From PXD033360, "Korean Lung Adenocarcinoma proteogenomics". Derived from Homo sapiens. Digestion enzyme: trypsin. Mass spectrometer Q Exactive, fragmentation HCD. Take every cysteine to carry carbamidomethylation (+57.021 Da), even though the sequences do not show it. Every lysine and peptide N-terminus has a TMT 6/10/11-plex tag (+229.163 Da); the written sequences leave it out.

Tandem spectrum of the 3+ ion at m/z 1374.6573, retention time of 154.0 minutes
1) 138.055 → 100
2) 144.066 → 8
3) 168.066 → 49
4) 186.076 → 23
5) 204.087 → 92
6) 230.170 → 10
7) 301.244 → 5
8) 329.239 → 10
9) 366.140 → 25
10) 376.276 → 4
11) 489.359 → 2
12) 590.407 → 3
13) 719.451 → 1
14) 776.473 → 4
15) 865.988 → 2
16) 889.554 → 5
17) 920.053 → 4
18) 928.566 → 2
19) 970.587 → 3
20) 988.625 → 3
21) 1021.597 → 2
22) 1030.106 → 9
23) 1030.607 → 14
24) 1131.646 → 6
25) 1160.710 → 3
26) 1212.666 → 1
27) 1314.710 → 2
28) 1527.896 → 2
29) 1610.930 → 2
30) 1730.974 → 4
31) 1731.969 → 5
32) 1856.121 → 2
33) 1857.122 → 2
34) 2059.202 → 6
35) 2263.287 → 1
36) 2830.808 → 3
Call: VPGNVTAVLGETLK, glycosylated (about 2264 Da of glycan, composition uncertain), taking the precursor as the M+2 isotope peak [0.90]
Precursor neutral mass: 4120.950 Da
Interpreted peaks:
1) 138.055 → 100 <oxonium HexNAc fragment>
2) 144.066 → 8 <oxonium HexNAc fragment>
3) 168.066 → 49 <oxonium HexNAc-2H2O>
4) 186.076 → 23 <oxonium HexNAc-H2O>
5) 204.087 → 92 <oxonium HexNAc>
6) 230.170 → 10 <cleaved tag>
7) 301.244 → 5 <a(1)>
8) 329.239 → 10 <b(1)>
9) 366.140 → 25 <oxonium HexHexNAc>
10) 376.276 → 4 <y(1)>
11) 489.359 → 2 <y(2)>
12) 590.407 → 3 <y(3)>
13) 719.451 → 1 <y(4)>
14) 776.473 → 4 <y(5)>
15) 865.988 → 2 <unknown>
16) 889.554 → 5 <y(6)>
17) 920.053 → 4 <unknown>
18) 928.566 → 2 <Y0^2+>
19) 970.587 → 3 <unknown>
20) 988.625 → 3 <y(7)>
21) 1021.597 → 2 <unknown>
22) 1030.106 → 9 <Y1^2+>
23) 1030.607 → 14 <Y1^2+ isotope>
24) 1131.646 → 6 <Y2^2+>
25) 1160.710 → 3 <y(9)>
26) 1212.666 → 1 <Y3^2+>
27) 1314.710 → 2 <unknown>
28) 1527.896 → 2 <y(13)>
29) 1610.930 → 2 <unknown>
30) 1730.974 → 4 <unknown>
31) 1731.969 → 5 <unknown>
32) 1856.121 → 2 <Y0>
33) 1857.122 → 2 <Y0 isotope>
34) 2059.202 → 6 <Y1>
35) 2263.287 → 1 <unknown>
36) 2830.808 → 3 <unknown>